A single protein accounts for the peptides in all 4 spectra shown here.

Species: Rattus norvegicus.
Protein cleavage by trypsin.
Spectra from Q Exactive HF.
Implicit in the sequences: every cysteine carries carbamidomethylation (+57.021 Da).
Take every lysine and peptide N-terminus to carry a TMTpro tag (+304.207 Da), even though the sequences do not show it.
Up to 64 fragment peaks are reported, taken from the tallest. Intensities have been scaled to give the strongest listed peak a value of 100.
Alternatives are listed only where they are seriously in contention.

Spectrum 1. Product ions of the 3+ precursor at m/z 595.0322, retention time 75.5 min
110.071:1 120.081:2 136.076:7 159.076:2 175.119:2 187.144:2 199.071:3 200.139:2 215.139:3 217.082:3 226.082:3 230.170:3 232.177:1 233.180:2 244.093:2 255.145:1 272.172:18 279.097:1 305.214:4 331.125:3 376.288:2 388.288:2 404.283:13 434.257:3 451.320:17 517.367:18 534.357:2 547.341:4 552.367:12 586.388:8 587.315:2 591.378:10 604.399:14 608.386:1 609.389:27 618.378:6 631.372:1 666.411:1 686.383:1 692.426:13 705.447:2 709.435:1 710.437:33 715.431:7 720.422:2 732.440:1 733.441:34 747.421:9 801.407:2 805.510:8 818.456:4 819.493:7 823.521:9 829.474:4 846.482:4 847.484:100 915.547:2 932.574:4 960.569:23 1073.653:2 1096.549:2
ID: VLSENILTGTK [0.99]
Fragment ions: {"451.32": "y1", "552.37": "y2", "609.39": "y3", "710.44": "y4", "823.52": "y5", "404.28": "b1", "517.37": "b2", "604.40": "b3", "733.44": "b4", "847.48": "b5", "960.57": "b6", "1073.65": "b7", "534.36": "y2-H2O", "591.38": "y3-H2O", "692.43": "y4-H2O", "805.51": "y5-H2O", "586.39": "b3-H2O", "715.43": "b4-H2O", "829.47": "b5-H2O", "376.29": "a1", "705.45": "a4", "819.49": "a5", "932.57": "a6", "159.08": "int(TG)", "187.14": "int(LT-CO)", "199.07": "int(SE-H2O)", "215.14": "int(LT)", "217.08": "int(SE)", "226.08": "int(EN-H2O)", "244.09": "int(EN)", "331.13": "int(SEN)", "305.21": "cleaved tag"}

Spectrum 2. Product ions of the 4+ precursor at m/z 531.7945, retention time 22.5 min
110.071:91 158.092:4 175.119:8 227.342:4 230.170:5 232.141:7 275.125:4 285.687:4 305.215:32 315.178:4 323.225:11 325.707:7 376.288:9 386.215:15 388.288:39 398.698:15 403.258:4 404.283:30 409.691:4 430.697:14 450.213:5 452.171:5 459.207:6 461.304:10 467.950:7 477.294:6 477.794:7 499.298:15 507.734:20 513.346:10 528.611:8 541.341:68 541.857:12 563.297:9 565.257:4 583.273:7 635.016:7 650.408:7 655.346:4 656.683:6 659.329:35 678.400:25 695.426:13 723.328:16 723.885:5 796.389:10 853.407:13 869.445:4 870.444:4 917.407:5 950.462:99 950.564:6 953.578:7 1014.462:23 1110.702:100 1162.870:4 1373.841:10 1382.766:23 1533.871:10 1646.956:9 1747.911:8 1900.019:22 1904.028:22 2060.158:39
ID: VHHKPGHCIAM(+15.99)GR [0.99]
Fragment ions: {"175.12": "y1", "232.14": "y2", "450.21": "y4", "563.30": "y5", "723.33": "y6", "430.70": "y7 2+", "917.41": "y8", "459.21": "y8 2+", "1014.46": "y9", "507.73": "y9 2+", "723.89": "y10 2+", "528.61": "y11 3+", "404.28": "b1", "541.34": "b2", "678.40": "b3", "1110.70": "b4", "403.26": "b5 3+", "467.95": "b7 3+", "158.09": "y1-NH3", "315.18": "y3-CH4SO", "386.22": "y4-CH4SO", "499.30": "y5-CH4SO", "659.33": "y6-CH4SO", "796.39": "y7-CH4SO", "398.70": "y7-CH4SO 2+", "853.41": "y8-CH4SO", "950.46": "y9-CH4SO", "1382.77": "y10-CH4SO", "376.29": "a1", "513.35": "a2", "650.41": "a3", "275.13": "int(HH)", "452.17": "int(PGHC)", "565.26": "int(PGHCI)", "110.07": "immonium H", "305.22": "cleaved tag"}

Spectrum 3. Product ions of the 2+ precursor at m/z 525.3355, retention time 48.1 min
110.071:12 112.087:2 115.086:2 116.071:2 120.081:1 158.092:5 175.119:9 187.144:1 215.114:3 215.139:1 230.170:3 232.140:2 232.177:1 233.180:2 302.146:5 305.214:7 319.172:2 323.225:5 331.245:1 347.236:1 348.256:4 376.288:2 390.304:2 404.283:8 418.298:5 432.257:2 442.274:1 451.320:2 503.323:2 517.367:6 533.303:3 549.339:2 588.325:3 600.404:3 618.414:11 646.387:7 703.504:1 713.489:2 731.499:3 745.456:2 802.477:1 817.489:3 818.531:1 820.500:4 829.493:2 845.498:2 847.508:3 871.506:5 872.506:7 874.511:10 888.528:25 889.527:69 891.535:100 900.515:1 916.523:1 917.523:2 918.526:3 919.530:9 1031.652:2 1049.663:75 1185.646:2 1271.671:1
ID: VITISGR [0.99]
Fragment ions: {"175.12": "y1", "232.14": "y2", "319.17": "y3", "432.26": "y4", "533.30": "y5", "646.39": "y6", "404.28": "b1", "517.37": "b2", "618.41": "b3", "731.50": "b4", "818.53": "b5", "158.09": "y1-NH3", "215.11": "y2-NH3", "302.15": "y3-NH3", "600.40": "b3-H2O", "713.49": "b4-H2O", "376.29": "a1", "703.50": "a4", "1049.66": "precursor", "112.09": "immonium R-NH3", "305.21": "cleaved tag"}

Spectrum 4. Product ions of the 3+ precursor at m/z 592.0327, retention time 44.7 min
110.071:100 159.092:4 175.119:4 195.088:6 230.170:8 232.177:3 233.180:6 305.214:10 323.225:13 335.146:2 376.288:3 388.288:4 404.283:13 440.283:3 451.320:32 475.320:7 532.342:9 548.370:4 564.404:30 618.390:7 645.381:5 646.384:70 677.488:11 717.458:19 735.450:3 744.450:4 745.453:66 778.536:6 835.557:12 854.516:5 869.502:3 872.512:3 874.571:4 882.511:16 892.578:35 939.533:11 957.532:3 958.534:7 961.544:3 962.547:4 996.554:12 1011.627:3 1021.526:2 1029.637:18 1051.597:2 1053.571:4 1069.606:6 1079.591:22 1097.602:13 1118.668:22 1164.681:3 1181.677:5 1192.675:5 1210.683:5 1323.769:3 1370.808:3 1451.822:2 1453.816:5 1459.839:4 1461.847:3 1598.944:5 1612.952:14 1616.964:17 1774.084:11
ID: VAGNVHGGTILK [0.99]
Fragment ions: {"451.32": "y1", "564.40": "y2", "677.49": "y3", "778.54": "y4", "835.56": "y5", "892.58": "y6", "1029.64": "y7", "1370.81": "y11", "404.28": "b1", "475.32": "b2", "532.34": "b3", "646.38": "b4", "745.45": "b5", "882.51": "b6", "939.53": "b7", "996.55": "b8", "1097.60": "b9", "1210.68": "b10", "1323.77": "b11", "874.57": "y6-H2O", "1011.63": "y7-H2O", "1079.59": "b9-H2O", "1192.68": "b10-H2O", "376.29": "a1", "618.39": "a4", "717.46": "a5", "854.52": "a6", "1069.61": "a9", "1774.08": "precursor", "195.09": "int(HG)", "110.07": "immonium H", "305.21": "cleaved tag"}

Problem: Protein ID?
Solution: Cytosolic acyl coenzyme A thioester hydrolase (Acot7, Q64559).

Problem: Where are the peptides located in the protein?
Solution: VHHKPGHCIAMGR (47-59), VAGNVHGGTILK (68-79), VLSENILTGTK (143-153), VITISGR (290-296).

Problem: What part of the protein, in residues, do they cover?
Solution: Coverage: 43 of 381 residues, 11%.